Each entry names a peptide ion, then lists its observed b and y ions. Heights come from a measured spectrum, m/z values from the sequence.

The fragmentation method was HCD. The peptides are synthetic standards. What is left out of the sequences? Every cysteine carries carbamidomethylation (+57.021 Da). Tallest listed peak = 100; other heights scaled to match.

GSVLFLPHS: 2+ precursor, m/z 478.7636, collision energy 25
[
145.061:4.00 [b2]
243.109:16.00 [y2]
244.129:37.01 [b3]
340.162:100.00 [y3]
357.213:25.00 [b4]
406.737:7.00 [y7++]
453.246:33.01 [y4]
504.282:4.00 [b5]
600.314:99.02 [y5]
713.398:62.01 [y6]
812.466:5.00 [y7]
]

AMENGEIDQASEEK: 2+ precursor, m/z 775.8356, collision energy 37
[
147.113:26.00 [y1]
203.085:87.01 [b2]
276.155:40.99 [y2]
332.127:13.00 [b3]
405.198:18.99 [y3]
492.230:97.02 [y4]
503.192:5.00 [b5]
563.267:64.99 [y5]
691.326:49.00 [y6]
806.353:100.00 [y7]
919.437:62.99 [y8]
1048.479:16.00 [y9]
1105.501:40.99 [y10]
1219.544:21.00 [y11]
1348.586:11.00 [y12]
]

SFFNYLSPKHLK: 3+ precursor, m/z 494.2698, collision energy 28
[
147.113:5.00 [y1]
235.108:18.01 [b2]
260.197:4.00 [y2]
311.705:1.00 [y5++]
355.221:4.00 [y6++]
397.256:5.00 [y3]
411.763:2.00 [y7++]
493.295:11.00 [y8++]
550.317:25.00 [y9++]
622.404:13.00 [y5]
623.851:100.00 [y10++]
697.385:5.00 [y11++]
709.436:18.99 [y6]
822.520:13.00 [y7]
985.583:8.00 [y8]
1099.626:1.00 [y9]
]

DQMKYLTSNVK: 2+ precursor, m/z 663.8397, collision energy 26
[
147.113:23.07 [y1]
244.093:84.62 [b2]
375.133:23.07 [b3]
447.256:15.38 [y4]
476.777:7.69 [y8++]
542.297:23.07 [y9++]
548.304:30.76 [y5]
606.326:38.45 [y10++]
661.388:46.14 [y6]
666.292:23.07 [b5]
779.376:15.38 [b6]
824.451:100.00 [y7]
952.546:46.14 [y8]
1081.498:15.38 [b9]
1083.587:30.76 [y9]
1180.567:7.69 [b10]
]

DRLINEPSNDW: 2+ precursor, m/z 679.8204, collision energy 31
[
205.097:29.00 [y1]
272.135:10.00 [b2]
320.124:26.00 [y2]
371.198:1.00 [b6++]
385.219:8.00 [b3]
434.167:4.00 [y3]
498.303:32.01 [b4]
521.199:2.00 [y4]
577.775:5.00 [b10++]
612.346:30.00 [b5]
618.252:37.01 [y5]
741.389:100.00 [b6]
747.294:2.00 [y6]
838.442:4.00 [b7]
925.474:12.00 [b8]
1039.517:23.00 [b9]
1154.544:40.99 [b10]
]

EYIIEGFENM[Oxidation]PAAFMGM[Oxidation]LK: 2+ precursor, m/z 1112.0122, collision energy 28
[
147.113:3.00 [y1]
260.197:7.00 [y2]
293.113:50.98 [b2]
406.197:56.01 [b3]
464.254:25.00 [y4]
519.281:15.00 [b4]
595.294:23.00 [y5]
648.324:9.00 [b5]
705.345:6.00 [b6]
742.363:31.01 [y6]
759.843:1.00 [y13++]
788.354:2.00 [y14++]
813.400:20.00 [y7]
852.414:10.00 [b7]
852.875:6.00 [y15++]
884.437:4.00 [y8]
909.417:16.00 [y16++]
981.490:100.00 [y9]
1095.499:9.00 [b9]
1128.525:18.01 [y10]
1242.568:36.01 [y11]
1371.611:22.00 [y12]
1518.679:8.00 [y13]
1575.700:26.00 [y14]
1704.743:12.00 [y15]
]

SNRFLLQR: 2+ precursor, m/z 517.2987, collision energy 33
[
175.119:100.00 [y1]
202.082:16.00 [b2]
303.178:20.00 [y2]
309.672:2.00 [b5++]
358.183:23.00 [b3]
366.214:6.00 [b6++]
416.262:36.01 [y3]
416.761:16.00 [y6++]
473.783:4.00 [y7++]
505.252:8.00 [b4]
529.346:37.99 [y4]
618.336:41.99 [b5]
676.414:68.99 [y5]
731.420:64.01 [b6]
859.478:48.00 [b7]
]

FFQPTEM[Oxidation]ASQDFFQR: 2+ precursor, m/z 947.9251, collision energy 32
[
175.119:37.28 [y1]
295.144:93.21 [b2]
303.178:30.52 [y2]
423.203:49.15 [b3]
450.246:45.75 [y3]
573.256:5.08 [y9++]
597.314:100.00 [y4]
637.777:3.39 [y10++]
688.301:3.39 [y11++]
712.341:49.15 [y5]
736.827:98.29 [y12++]
750.346:3.39 [b6]
800.857:3.39 [y13++]
840.400:33.89 [y6]
927.432:91.50 [y7]
998.469:81.35 [y8]
1145.504:35.60 [y9]
1274.547:20.34 [y10]
1375.595:15.26 [y11]
1472.647:86.43 [y12]
1600.706:3.39 [y13]
]

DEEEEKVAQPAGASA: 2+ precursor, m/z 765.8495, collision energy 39
[
177.087:100.00 [y2]
245.077:87.01 [b2]
248.124:5.00 [y3]
305.146:6.00 [y4]
374.119:52.00 [b3]
376.183:6.00 [y5]
473.235:66.99 [y6]
503.162:35.01 [b4]
529.735:5.00 [b9++]
578.262:5.00 [b10++]
601.294:2.00 [y7]
632.205:26.00 [b5]
760.300:10.00 [b6]
859.368:40.99 [b7]
930.405:25.00 [b8]
1058.464:31.01 [b9]
]